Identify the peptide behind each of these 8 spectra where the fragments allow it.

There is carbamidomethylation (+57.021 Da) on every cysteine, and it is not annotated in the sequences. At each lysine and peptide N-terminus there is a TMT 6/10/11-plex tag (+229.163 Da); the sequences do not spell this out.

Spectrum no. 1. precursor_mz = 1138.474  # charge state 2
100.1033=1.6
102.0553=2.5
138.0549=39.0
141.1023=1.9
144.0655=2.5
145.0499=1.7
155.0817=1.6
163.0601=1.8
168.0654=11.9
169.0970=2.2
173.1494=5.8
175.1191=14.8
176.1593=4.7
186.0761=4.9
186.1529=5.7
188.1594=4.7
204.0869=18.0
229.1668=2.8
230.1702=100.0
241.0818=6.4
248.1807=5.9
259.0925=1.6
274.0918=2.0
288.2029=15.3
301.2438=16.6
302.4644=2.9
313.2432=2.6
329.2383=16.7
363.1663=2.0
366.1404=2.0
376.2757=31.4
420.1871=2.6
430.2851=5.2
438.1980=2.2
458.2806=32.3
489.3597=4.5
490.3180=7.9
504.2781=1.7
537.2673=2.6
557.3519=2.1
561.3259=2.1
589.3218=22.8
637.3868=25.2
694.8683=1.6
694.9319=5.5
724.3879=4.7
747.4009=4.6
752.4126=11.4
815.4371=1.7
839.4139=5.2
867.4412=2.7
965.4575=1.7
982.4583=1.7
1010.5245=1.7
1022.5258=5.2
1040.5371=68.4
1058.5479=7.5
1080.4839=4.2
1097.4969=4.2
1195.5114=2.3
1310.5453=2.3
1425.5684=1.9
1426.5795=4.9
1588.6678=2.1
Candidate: VEMYSGS[Phospho]DDDDDFNK isolated at M+1, probability 85%
Chemical formula: C87[13C]8H142N19[15N]2O39PS
Organism: Homo sapiens
Neutral mass: 2274.933 Da (M+1 peak)
Order not shown by the fragments: Y4-S5, G6-D8
Peaks accounted for:
m/z 376.2757: y1 +K
m/z 490.3180: y2 +N
m/z 637.3868: y3 +F
m/z 867.4412: y5 +DD
m/z 982.4583: y6 +D
m/z 1097.4969: y7 +D
m/z 329.2383: b1 +V
m/z 458.2806: b2 +E
m/z 589.3218: b3 +M
m/z 839.4139: b5 +YS
m/z 1588.6678: y12-H3PO4
m/z 965.4575: b7-H3PO4
m/z 1080.4839: b8-H3PO4
m/z 1195.5114: b9-H3PO4
m/z 1310.5453: b10-H3PO4
m/z 1425.5684: b11-H3PO4
m/z 301.2438: a1
m/z 430.2851: a2
m/z 561.3259: a3
m/z 102.0553: immonium E
m/z 230.1702: intact tag
m/z 1426.5795: b11-H3PO4 isotope

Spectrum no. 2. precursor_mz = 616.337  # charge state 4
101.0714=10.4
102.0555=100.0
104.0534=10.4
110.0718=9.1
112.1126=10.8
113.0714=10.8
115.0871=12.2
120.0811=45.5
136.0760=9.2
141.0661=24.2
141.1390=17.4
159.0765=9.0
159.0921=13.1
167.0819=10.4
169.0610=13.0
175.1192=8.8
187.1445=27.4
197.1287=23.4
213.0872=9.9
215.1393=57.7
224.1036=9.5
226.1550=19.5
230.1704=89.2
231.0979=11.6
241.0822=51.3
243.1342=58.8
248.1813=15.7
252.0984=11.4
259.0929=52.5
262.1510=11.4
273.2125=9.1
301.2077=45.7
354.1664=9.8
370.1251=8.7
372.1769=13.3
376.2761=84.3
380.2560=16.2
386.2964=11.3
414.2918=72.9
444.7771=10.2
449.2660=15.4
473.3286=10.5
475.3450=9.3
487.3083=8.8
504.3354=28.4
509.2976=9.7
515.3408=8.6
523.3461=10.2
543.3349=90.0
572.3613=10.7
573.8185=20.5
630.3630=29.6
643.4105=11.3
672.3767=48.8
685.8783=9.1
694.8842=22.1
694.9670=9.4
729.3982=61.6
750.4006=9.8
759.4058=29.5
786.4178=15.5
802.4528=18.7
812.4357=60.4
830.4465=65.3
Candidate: AIEEGTLEEIEEEVRQK isolated at M+2, probability 99%
Chemical formula: C100[13C]8H180N24[15N]2O38
Organism: Homo sapiens
Neutral mass: 2461.319 Da (M+2 peak)
Order not shown by the fragments: V14-R15
Peaks accounted for:
m/z 376.2761: y1 +K
m/z 504.3354: y2 +Q
m/z 380.2560: y4++ +VR
m/z 444.7771: y5++ +E
m/z 509.2976: y6++ +E
m/z 573.8185: y7++ +E
m/z 630.3630: y8++ +I
m/z 694.8842: y9++ +E
m/z 759.4058: y10++ +E
m/z 301.2077: b1 +A
m/z 414.2918: b2 +I
m/z 543.3349: b3 +E
m/z 672.3767: b4 +E
m/z 729.3982: b5 +G
m/z 830.4465: b6 +T
m/z 487.3083: y2-NH3
m/z 643.4105: y3-NH3
m/z 685.8783: y9-H2O++
m/z 750.4006: y10-H2O++
m/z 812.4357: b6-H2O
m/z 273.2125: a1
m/z 386.2964: a2
m/z 515.3408: a3
m/z 802.4528: a6
m/z 141.0661: int. GT-H2O
m/z 159.0765: int. GT
m/z 187.1445: int. TL-CO
m/z 197.1287: int. TL-H2O
m/z 215.1393: int. TL
m/z 231.0979: int. EE-CO
m/z 241.0822: int. EE-H2O
m/z 243.1342: int. IE
m/z 259.0929: int. EE
m/z 354.1664: int. IEE-H2O
m/z 372.1769: int. IEE
m/z 101.0714: immonium Q
m/z 102.0555: immonium E
m/z 230.1704: intact tag

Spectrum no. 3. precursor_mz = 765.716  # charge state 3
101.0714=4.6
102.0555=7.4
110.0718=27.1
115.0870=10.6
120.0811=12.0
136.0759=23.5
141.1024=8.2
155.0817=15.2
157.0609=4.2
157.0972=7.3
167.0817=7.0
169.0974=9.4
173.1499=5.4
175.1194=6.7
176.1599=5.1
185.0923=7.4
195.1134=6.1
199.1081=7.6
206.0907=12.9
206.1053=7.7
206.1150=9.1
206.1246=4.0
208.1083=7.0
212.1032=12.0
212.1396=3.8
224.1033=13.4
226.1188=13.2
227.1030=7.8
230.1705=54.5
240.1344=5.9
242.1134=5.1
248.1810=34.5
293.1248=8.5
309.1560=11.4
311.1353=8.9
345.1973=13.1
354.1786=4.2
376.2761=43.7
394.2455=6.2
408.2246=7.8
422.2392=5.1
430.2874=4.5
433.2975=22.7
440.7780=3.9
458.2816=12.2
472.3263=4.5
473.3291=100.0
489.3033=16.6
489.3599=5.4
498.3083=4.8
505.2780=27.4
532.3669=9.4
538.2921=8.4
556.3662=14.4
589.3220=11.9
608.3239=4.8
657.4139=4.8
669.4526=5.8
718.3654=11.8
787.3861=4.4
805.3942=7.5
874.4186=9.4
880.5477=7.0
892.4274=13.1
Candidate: DIMESSPGSSPPNLT[Phospho]PK, probability 99%
Chemical formula: C90[13C]8H162N21[15N]2O35PS
Organism: Homo sapiens
Neutral mass: 2294.126 Da
Order not shown by the fragments: P7-S10, P11-T15
Peaks accounted for:
m/z 376.2761: y1 +K
m/z 473.3291: y2 +P
m/z 538.2921: y7++
m/z 345.1973: b1 +D
m/z 458.2816: b2 +I
m/z 589.3220: b3 +M
m/z 718.3654: b4 +E
m/z 805.3942: b5 +S
m/z 892.4274: b6 +S
m/z 556.3662: y3-H3PO4
m/z 669.4526: y4-H3PO4
m/z 880.5477: y6-H3PO4
m/z 440.7780: y6-H3PO4++
m/z 489.3033: y7-H3PO4++
m/z 787.3861: b5-H2O
m/z 874.4186: b6-H2O
m/z 430.2874: a2
m/z 224.1033: int. SPG-H2O
m/z 242.1134: int. SPG
m/z 309.1560: int. PPN
m/z 422.2392: int. PPNL
m/z 102.0555: immonium E
m/z 230.1705: intact tag

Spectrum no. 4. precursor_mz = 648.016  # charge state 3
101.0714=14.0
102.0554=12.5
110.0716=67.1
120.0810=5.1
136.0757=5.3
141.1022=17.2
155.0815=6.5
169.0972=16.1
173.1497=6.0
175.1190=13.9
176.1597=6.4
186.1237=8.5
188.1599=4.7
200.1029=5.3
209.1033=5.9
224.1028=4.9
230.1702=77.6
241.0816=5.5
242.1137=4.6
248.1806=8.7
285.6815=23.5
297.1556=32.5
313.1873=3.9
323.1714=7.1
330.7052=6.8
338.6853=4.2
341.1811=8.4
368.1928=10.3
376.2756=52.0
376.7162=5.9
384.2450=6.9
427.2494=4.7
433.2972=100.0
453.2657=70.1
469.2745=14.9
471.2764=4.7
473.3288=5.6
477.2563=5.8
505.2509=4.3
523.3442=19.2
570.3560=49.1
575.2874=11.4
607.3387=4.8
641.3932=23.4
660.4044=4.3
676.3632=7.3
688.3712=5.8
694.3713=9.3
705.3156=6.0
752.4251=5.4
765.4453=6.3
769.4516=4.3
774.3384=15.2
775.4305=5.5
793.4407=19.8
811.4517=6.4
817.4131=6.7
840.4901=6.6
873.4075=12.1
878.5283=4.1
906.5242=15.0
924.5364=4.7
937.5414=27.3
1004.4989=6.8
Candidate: not identified
Neutral mass: 1941.026 Da

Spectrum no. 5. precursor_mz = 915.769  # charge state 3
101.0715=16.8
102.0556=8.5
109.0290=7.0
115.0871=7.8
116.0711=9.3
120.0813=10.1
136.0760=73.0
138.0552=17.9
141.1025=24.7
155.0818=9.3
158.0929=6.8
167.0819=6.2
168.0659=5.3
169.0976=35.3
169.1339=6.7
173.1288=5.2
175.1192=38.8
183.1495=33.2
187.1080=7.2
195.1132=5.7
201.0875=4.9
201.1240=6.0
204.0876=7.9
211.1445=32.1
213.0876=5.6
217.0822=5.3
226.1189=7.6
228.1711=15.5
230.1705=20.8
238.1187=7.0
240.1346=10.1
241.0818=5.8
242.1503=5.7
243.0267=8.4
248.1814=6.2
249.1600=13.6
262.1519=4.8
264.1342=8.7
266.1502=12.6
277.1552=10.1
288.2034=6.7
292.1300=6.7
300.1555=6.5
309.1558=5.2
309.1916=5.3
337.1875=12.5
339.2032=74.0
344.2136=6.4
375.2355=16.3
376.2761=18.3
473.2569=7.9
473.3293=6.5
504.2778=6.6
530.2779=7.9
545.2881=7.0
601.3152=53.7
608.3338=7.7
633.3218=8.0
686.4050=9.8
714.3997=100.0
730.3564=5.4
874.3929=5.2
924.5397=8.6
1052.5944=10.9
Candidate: no peptide assigned
Neutral mass: 2744.285 Da

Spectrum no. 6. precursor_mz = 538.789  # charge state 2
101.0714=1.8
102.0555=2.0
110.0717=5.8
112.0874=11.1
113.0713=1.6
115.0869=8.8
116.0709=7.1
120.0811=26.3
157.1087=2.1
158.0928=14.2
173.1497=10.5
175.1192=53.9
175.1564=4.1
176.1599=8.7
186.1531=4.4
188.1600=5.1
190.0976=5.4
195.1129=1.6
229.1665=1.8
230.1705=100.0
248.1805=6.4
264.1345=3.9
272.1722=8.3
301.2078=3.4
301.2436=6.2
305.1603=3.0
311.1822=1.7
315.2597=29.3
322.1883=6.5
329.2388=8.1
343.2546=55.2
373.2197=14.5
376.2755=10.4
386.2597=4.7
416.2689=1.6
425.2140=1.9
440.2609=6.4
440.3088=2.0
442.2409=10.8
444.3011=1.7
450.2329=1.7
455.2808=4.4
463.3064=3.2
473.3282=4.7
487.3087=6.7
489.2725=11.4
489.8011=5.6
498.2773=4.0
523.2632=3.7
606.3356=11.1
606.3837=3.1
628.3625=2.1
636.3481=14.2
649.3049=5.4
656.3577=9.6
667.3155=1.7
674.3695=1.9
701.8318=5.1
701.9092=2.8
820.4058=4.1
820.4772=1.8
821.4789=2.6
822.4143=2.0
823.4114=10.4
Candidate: LPPS[Phospho]PTR, probability 80%; alternatively IPPS[Phospho]TPR, probability 10%
Neutral mass: 1075.563 Da
Peaks accounted for for the leading candidate:
m/z 175.1192: y1 +R
m/z 373.2197: y3 +PT
m/z 343.2546: b1 +L
m/z 440.3088: b2 +P
m/z 157.1087: y1-H2O
m/z 158.0928: y1-NH3
m/z 442.2409: y4-H3PO4
m/z 636.3481: y6-H3PO4
m/z 606.3837: b4-H3PO4
m/z 315.2597: a1
m/z 489.8011: p-H3PO4++
m/z 112.0874: immonium R-NH3
m/z 230.1705: intact tag

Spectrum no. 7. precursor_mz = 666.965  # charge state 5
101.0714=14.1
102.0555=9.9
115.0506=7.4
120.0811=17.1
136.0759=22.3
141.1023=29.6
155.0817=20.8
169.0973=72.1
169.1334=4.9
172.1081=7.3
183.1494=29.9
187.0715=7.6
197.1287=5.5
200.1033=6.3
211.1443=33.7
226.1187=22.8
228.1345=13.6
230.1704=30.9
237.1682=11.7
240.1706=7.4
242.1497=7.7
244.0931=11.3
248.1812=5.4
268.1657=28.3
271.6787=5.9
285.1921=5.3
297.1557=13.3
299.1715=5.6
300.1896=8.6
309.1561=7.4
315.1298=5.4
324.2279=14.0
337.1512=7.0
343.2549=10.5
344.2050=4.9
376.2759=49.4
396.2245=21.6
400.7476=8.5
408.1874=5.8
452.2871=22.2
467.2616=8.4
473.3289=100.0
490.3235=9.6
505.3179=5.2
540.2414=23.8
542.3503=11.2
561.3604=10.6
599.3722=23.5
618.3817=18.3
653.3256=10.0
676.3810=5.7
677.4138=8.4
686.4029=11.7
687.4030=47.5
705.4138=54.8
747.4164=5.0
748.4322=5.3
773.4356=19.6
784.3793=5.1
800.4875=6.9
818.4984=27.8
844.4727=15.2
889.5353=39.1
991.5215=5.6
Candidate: unidentified
Neutral mass: 3329.789 Da

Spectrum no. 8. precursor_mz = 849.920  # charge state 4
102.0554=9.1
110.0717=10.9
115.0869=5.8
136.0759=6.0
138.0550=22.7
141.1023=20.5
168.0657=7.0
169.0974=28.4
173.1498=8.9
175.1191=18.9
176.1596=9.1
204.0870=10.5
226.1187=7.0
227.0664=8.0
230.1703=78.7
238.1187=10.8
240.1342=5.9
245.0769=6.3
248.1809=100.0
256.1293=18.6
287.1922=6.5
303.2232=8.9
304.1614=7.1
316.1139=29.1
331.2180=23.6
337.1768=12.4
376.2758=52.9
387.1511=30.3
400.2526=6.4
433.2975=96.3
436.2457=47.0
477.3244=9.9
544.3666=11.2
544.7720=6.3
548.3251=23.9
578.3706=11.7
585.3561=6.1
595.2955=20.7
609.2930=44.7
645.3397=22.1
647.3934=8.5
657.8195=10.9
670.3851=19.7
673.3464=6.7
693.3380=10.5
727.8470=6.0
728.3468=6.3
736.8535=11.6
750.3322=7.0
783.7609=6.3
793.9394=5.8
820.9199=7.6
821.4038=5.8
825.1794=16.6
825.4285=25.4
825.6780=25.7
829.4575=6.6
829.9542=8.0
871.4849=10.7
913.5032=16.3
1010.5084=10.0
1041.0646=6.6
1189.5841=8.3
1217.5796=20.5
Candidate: unknown
Neutral mass: 3395.651 Da

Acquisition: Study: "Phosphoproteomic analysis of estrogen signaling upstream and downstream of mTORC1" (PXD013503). The sample originates from Homo sapiens. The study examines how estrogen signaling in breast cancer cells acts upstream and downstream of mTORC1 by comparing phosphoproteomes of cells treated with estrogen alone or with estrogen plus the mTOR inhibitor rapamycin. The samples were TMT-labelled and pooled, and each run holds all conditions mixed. Cells digested with trypsin, TMT-labelled, phosphopeptide-enriched and fractionated; LC-MS/MS on a Q Exactive. The spectra were recorded on Q Exactive.